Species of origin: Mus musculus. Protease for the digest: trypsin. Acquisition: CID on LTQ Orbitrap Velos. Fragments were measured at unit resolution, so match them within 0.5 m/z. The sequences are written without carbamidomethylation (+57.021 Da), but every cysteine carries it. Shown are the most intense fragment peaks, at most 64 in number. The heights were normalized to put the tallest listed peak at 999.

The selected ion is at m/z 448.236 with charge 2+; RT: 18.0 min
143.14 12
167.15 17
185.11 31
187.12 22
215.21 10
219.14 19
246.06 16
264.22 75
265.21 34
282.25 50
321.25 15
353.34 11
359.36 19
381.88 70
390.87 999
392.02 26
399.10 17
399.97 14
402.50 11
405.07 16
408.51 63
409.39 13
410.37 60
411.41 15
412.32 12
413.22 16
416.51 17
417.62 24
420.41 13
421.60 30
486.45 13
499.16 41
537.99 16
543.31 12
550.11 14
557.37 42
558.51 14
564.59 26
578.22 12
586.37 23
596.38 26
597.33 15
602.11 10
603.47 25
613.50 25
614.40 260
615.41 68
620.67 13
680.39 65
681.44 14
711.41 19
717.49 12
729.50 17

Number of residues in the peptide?
8 residues.

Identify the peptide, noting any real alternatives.
DR[Label:13C(6)15N(4)]GFGAPR[Label:13C(6)15N(4)]
Conf.: almost certain, 99%

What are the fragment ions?
185.11 is y1; 410.37 is y4; 557.37 is y5; 390.87 is y7(2+); 586.37 is a6; 614.40 is y6 or b6; 411.41 is y4 isotope; 558.51 is y5 isotope

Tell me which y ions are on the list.
y1, y4, y5 and y7.

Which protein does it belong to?
Probable ATP-dependent RNA helicase DDX5 (Ddx5, Q61656), residues 13 to 20 (not unique: other genes encoding it, 1).